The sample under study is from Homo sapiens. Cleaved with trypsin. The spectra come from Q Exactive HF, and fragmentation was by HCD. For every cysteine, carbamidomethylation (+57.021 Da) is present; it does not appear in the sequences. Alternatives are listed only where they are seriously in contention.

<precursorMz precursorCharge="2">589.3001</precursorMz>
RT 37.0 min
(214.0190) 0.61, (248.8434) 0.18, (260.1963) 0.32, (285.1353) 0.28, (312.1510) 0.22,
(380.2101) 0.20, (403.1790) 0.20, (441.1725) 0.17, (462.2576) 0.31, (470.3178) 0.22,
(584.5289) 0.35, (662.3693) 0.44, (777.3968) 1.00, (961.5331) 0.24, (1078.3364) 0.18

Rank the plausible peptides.
  ESALDK[Lactyl]SDLK 0.90

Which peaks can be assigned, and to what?
260.1963 (y2), 403.1790 (int(DK[Lactyl]S)), 462.2576 (y4), 662.3693 (y5), 777.3968 (y6)

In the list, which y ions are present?
y2, y4, y5 and y6.

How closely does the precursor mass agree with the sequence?
The calculated m/z equals 589.3010; accordingly, the error equals -1.5 ppm.

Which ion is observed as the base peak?
That peak, m/z 777.3968, is y6: the last 6 residues (DKSDLK), charge 1+.

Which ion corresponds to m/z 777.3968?
The annotation at m/z 777.3968 is y6, which stands for the last 6 residues (DKSDLK), charge 1+.